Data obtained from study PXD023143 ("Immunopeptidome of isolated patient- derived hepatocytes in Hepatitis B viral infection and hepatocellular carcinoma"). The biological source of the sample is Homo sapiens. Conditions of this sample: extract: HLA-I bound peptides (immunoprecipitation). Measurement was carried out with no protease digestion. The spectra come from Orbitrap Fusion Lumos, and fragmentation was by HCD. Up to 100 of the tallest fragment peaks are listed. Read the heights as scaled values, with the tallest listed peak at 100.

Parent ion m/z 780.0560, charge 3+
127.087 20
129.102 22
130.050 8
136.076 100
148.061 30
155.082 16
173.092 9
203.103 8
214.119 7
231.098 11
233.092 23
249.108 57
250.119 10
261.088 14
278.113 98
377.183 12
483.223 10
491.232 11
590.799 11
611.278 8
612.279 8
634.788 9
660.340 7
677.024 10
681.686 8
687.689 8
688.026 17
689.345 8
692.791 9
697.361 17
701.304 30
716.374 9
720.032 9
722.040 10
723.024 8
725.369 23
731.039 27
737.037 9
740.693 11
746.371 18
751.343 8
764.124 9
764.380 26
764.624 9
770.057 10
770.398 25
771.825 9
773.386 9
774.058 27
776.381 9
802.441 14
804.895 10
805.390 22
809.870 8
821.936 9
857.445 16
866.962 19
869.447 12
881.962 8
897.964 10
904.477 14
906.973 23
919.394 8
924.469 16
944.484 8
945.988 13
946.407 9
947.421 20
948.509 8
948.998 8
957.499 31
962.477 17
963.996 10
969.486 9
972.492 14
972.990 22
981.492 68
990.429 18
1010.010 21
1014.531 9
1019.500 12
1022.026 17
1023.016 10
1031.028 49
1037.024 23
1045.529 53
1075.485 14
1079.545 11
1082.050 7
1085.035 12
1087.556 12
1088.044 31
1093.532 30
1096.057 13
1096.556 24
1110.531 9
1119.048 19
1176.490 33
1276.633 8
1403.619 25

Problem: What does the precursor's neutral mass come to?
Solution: 2337.146 Da. Working: subtract the proton mass 1.00728 from the m/z, then multiply by 3.

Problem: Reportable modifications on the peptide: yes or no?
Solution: None to report.

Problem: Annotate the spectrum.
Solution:
y1 148.061
y2 249.108
y8 776.381
y9 904.477
y10 1019.500
y12 1276.633
y15^2+ 802.441
y16^2+ 866.962
y17^2+ 924.469
y18^2+ 981.492
y19^2+ 1031.028
y19^3+ 687.689
y20^2+ 1088.044
b2 278.113
b3 377.183
b4 491.232
b11^2+ 660.340
b16^2+ 945.988
b18^2+ 1010.010
b19^2+ 1045.529
b20^2+ 1096.057
y1-H2O 130.050
y2-H2O 231.098
y18-H2O^2+ 972.492
y18-NH3^2+ 972.990
y19-H2O^2+ 1022.026
y20-NH3^2+ 1079.545
b2-NH3 261.088
b13-NH3^2+ 773.386
b19-NH3^2+ 1037.024
b20-NH3^2+ 1087.556
a2 250.119
p-H2O^3+ 774.058
int. AT-H2O 155.082
int. AT 173.092
int. NV 214.119
immonium Y 136.076
y19^3+ 13C 688.026
b20^2+ 13C 1096.556

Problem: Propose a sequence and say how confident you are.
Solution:
#1 YNVNDEKAKEKDKKAEGAATE: 99%